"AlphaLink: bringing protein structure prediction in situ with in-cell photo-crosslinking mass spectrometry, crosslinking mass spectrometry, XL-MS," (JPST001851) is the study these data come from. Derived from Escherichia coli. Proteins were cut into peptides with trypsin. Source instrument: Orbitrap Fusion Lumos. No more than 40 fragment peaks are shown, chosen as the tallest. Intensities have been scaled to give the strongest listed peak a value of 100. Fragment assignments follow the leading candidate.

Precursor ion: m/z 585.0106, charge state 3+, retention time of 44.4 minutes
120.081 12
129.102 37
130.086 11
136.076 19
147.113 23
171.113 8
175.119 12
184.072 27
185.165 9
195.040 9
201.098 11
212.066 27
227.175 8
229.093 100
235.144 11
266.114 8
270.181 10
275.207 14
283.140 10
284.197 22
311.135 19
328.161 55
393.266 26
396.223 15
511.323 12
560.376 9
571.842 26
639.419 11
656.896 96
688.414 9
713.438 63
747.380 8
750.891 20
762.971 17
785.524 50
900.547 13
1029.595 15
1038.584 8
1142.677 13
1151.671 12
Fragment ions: 147.113 y1, 275.207 y2, 560.376 y5, 785.524 y7, 393.266 y7++, 900.547 y8, 1029.595 y9, 1142.677 y10, 571.842 y10++, 656.896 y12++, 713.438 y13++, 762.971 y14++, 229.093 b2, 328.161 b3, 129.102 y1-H2O, 130.086 y1-NH3, 212.066 b2-NH3, 311.135 b3-NH3, 201.098 a2, 171.113 internal IG, 227.175 internal LL, 270.181 internal VIG, 284.197 internal IGL, 511.323 internal PKSVV, 639.419 internal PKSVVK
Putative peptide: NNVIGLLEDPKSVVKK [99%]
Modifications: none | Calculated monoisotopic mass: 1752.0145 Da | Bond coverage: 10 of 15 | Source protein: Tryptophan--tRNA ligase (trpS, P67589) | Protein positions: 204-219 | Species: Escherichia coli | Precursor neutral mass: 1752.010 Da | Order not fixed by the main ion series: G5-L6, P10-K11, S12-V14